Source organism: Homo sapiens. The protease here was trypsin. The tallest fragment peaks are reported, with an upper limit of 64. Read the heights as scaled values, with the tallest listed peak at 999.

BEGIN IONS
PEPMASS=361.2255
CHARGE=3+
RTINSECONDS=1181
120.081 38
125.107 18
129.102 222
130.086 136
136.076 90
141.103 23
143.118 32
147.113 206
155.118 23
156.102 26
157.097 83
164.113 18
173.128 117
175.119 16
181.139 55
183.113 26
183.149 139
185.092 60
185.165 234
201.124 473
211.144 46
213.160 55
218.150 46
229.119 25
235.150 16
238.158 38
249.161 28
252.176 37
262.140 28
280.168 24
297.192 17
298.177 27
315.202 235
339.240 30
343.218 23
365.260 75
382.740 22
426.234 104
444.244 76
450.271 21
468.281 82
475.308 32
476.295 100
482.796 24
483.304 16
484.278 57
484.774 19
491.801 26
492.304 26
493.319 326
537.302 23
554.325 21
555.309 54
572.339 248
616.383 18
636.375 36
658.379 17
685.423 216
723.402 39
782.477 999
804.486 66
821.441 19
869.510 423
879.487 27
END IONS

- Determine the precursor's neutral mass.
  A neutral mass of 1080.655 Da follows from (m/z − 1.00728) × 3.

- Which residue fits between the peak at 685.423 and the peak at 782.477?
  The match is proline (P): gap 97.054, residue mass 97.053.

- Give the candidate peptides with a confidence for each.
  VLSPIKEPAK 99%

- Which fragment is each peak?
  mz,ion
129.102,y1-H2O+
130.086,y1-NH3+
147.113,y1+
157.097,internal SP-CO
183.149,internal PI-CO
185.092,internal SP
185.165,a2+
201.124,y2-NH3+
211.144,internal PI
213.160,b2+
218.150,y2+
297.192,y3-H2O+
298.177,y3-NH3+
315.202,y3+
339.240,internal PIK
343.218,y6++
382.740,y7-H2O++
426.234,y4-H2O+
444.244,y4+
468.281,b9++
482.796,y9-H2O++
491.801,y9++
492.304,y9++ isotope
554.325,y5-H2O+
555.309,y5-NH3+
572.339,y5+
636.375,internal PIKEPA
685.423,y6+
782.477,y7+
869.510,y8+

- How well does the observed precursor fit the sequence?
  m/z (calc) = 361.2254; error = +0.3 ppm.

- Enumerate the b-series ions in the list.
  b2 and b9.

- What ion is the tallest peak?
  At m/z 782.477 the ion is y7+, which denotes the last 7 residues (PIKEPAK), charge 1+.